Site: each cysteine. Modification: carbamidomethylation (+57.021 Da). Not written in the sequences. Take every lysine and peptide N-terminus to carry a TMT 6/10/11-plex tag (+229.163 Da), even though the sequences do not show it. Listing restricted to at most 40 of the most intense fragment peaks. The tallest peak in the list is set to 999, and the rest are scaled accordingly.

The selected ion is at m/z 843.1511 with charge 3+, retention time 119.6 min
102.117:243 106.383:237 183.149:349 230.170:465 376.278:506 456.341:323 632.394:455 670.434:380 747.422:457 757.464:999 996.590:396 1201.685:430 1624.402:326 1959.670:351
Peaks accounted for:
y1 +K: 376.278
y3 +QQ: 632.394
y4 +D: 747.422
y8: 1201.685
b2 +LL: 456.341
b4 +VD: 670.434
b5 +S: 757.464
b8-H2O: 996.590
whole tag: 230.170
Possible sequences:
  LLVDSVASLGAAPLLMDQQK 90%
PTMs: only the fixed ones
Formula: C107[13C]8H197N25[15N]2O33S
Precursor error: -7.2 ppm
Intensity explained: 75%
Bonds covered: 7 of 19
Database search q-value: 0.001
Source protein: Alanine--glyoxylate aminotransferase (agxtb, Q6PHK4)
Protein positions: 210-229
Protein's organism: Danio rerio
Measured neutral mass: 2526.431 Da
Specificity: one end was not made by the enzyme
Residues whose order the peaks leave open: L1-L2, V3-D4, V6-A12, P13-M16

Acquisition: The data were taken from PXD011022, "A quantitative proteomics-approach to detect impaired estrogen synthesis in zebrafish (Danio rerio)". Organism of origin: Danio rerio. Tissue homogenized in urea/thiourea/CHAPS/TEAB; TCEP reduction, iodoacetamide alkylation, overnight trypsin digestion; TMT-6plex labelling and pooling; nanoLC gradient 5–95% acetonitrile, data-dependent acquisition on Q Exactive. Recorded for this sample: material: liver; time: 21 days exposure. Digestion protease: trypsin. Acquisition was done on Q Exactive.